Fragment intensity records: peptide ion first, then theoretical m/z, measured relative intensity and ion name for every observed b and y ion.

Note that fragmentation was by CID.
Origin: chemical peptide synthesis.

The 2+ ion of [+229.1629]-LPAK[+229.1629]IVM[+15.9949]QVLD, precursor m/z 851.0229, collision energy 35
343.254	13	b1
474.256	2	y4
491.347	4	b5++
511.344	2	b3
540.881	7	b6++
614.399	16	b7++
621.291	3	y5
678.428	23	b8++
679.899	6	y10++
720.360	3	y6
727.962	66	b9++
784.504	100	b10++
833.444	14	y7
868.602	2	b4
981.686	5	b5
1080.755	7	b6
1190.702	1	y8
1227.790	6	b7
1355.849	1	b8
1358.792	18	y10

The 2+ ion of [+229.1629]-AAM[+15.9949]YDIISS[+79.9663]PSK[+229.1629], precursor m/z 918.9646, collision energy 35
301.207	2	b1
372.244	3	b2
376.276	22	y1
463.308	3	y2
464.241	1	y6++
519.280	4	b3
560.361	100	y3
578.297	1	y8++
659.828	2	y9++
682.343	6	b4
727.359	3	y4
733.346	12	y10++
768.865	1	y11++
797.370	37	b5
814.391	10	y5
910.454	8	b6
927.475	4	y6
1023.538	24	b7
1040.559	12	y7
1110.570	4	b8
1155.586	2	y8
1318.649	3	y9
1461.653	2	b11
1536.722	3	y11

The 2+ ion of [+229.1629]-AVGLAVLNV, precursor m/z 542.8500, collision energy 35
232.129	25	y2
301.207	2	b1
345.213	26	y3
400.276	4	b2
444.282	7	y4
457.297	8	b3
515.319	54	y5
570.381	10	b4
641.418	28	b5
685.424	2	y7
740.487	100	b6
853.571	69	b7
967.614	2	b8

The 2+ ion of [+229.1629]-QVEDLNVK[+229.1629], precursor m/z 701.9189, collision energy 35
358.229	100	b1
376.276	87	y1
457.297	54	b2
473.774	3	y6++
475.344	50	y2
586.340	80	b3
589.387	53	y3
814.451	34	b5
817.498	58	y5
928.494	63	b6
946.541	70	y6
1027.562	57	b7
1045.609	96	y7

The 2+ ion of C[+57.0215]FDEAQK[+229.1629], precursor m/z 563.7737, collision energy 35
308.106	20	b2
376.276	100	y1
410.224	1	y5++
423.133	21	b3
504.334	97	y2
552.176	26	b4
575.371	58	y3
623.213	27	b5
704.414	20	y4
751.272	14	b6
819.441	33	y5

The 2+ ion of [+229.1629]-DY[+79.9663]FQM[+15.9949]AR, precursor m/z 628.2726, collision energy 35
246.156	6	y2
345.197	11	b1
393.191	3	y3
521.250	1	y4
588.227	100	b2
668.318	2	y5
735.295	6	b3
863.354	18	b4
911.348	9	y6
1010.389	7	b5
1081.426	8	b6

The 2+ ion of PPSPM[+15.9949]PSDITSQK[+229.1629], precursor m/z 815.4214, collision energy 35
282.145	13	b3
376.276	35	y1
460.766	3	y6++
504.334	12	y2
526.233	13	b5
552.809	41	y8++
591.366	27	y3
623.286	3	b6
626.326	10	y9++
674.853	55	y10++
692.414	47	y4
710.318	14	b7
718.369	42	y11++
766.895	21	y12++
805.498	72	y5
825.345	23	b8
920.525	15	y6
938.429	2	b9
1007.557	5	y7
1039.476	2	b10
1104.610	100	y8
1126.509	2	b11
1254.567	4	b12
1348.698	16	y10
1435.730	4	y11

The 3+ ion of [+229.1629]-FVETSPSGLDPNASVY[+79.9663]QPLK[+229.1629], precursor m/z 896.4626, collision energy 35
357.739	4	y4++
376.276	27	y1
377.239	10	b1
476.307	5	b2
479.254	3	y5++
489.360	7	y2
528.788	7	y6++
572.304	16	y7++
586.413	86	y3
605.350	5	b3
607.823	6	y8++
664.844	5	y9++
706.397	11	b4
713.371	100	y10++
714.471	35	y4
770.884	34	y11++
793.429	28	b5
827.426	11	y12++
855.937	43	y13++
899.453	1	y14++
947.979	15	y15++
957.501	85	y5
977.514	15	b7
991.495	7	y16++
1034.536	9	b8
1042.019	5	y17++
1056.569	16	y6
1106.540	8	y18++
1143.601	25	y7
1147.620	45	b9
1214.638	8	y8
1262.647	89	b10
1328.681	3	y9
1359.699	2	b11
1425.734	3	y10
1473.742	7	b12
1540.761	3	y11
1544.779	16	b13
1631.811	4	b14
1973.910	1	b16

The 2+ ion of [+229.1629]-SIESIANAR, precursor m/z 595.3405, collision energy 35
175.119	4	y1
246.156	2	y2
317.202	24	b1
360.199	6	y3
430.286	10	b2
431.236	8	y4
544.320	37	y5
559.329	100	b3
631.352	33	y6
646.361	18	b4
759.445	14	b5
760.395	27	y7
830.482	18	b6
873.479	20	y8
944.525	14	b7
1015.562	14	b8

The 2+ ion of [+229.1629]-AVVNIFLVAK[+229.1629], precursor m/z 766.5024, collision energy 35
301.207	36	b1
376.276	45	y1
400.276	60	b2
447.313	87	y2
499.344	46	b3
546.381	64	y3
613.387	66	b4
659.465	54	y4
726.471	86	b5
806.534	100	y5
873.540	59	b6
919.618	25	y6
986.624	64	b7
1033.661	64	y7
1085.692	59	b8
1132.729	58	y8
1156.729	26	b9
1231.798	29	y9

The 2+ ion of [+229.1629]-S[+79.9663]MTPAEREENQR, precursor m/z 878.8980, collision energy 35
397.169	5	b1
417.220	15	y3
528.209	5	b2
546.263	6	y4
564.773	2	y9++
606.270	2	b8++
615.297	1	y10++
629.257	4	b3
675.306	4	y5
680.817	11	y11++
726.310	5	b4
727.813	3	b10++
791.842	9	b11++
797.347	19	b5
831.407	100	y6
926.389	8	b6
960.449	2	y7
1031.486	1	y8
1082.490	2	b7
1128.539	30	y9
1211.533	4	b8
1229.587	3	y10
1340.575	4	b9
1360.627	3	y11
1582.677	3	b11